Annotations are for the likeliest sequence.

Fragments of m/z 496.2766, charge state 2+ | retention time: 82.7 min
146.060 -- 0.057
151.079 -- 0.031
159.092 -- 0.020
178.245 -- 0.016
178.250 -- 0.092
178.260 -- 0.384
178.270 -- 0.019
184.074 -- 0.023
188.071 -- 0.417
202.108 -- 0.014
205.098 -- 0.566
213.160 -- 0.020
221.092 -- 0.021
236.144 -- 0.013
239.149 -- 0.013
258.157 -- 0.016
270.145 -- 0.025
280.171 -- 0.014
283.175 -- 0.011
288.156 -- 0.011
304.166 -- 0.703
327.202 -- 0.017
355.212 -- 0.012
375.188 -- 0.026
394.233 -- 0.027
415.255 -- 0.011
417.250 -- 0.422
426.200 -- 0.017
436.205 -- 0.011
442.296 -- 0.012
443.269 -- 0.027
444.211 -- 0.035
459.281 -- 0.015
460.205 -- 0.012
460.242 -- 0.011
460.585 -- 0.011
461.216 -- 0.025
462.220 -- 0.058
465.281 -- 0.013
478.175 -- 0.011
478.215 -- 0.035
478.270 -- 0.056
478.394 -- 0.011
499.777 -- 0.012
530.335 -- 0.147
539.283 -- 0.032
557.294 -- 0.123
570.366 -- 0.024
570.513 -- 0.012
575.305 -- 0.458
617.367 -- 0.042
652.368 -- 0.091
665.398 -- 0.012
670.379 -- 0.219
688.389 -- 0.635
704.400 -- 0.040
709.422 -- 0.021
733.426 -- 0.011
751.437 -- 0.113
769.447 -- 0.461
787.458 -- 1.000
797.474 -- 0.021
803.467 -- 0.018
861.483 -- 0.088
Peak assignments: 159.092 -> Imm-W; 205.098 -> y1; 213.160 -> internal IV; 270.145 -> b3-H2O; 288.156 -> b3; 304.166 -> y2; 375.188 -> b4; 417.250 -> y3; 444.211 -> b5-H2O; 462.220 -> b5; 530.335 -> y4; 557.294 -> b6-H2O; 575.305 -> b6; 617.367 -> y5; 670.379 -> b7-H2O; 688.389 -> b7; 704.400 -> y6; 769.447 -> b8-H2O; 787.458 -> b8; 803.467 -> y7
Call: TSVSSLIVW
Estimated confidence: 0.99
PTMs: none | Elemental formula: C46H74N10O14 | Calculated monoisotopic mass: 990.5386 Da | Mass error: +0.1 ppm | Bond coverage: 7 of 8 | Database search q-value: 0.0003 | From protein: Microtubule-associated protein 1B (MAP1B, P46821) | Residues: 467-475

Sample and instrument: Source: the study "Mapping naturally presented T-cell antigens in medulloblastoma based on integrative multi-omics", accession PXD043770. Material from Homo sapiens was analysed. Tissue lysed in CHAPS buffer; HLA-I (W6/32) and HLA-II (Tü39/L243) immunoaffinity purification, TFA elution, ultrafiltration; some ZipTip C18 desalted, others direct injection; label-free DDA on Orbitrap Fusion Lumos. Recorded for this sample: material: brain tumor tissue; clinical group: medulloblastoma; extract: HLA class I immunoprecipitation (W6/32). Peptides analyzed as is, no protease digest. Instrument used: Orbitrap Fusion Lumos. Fragmentation used: CID.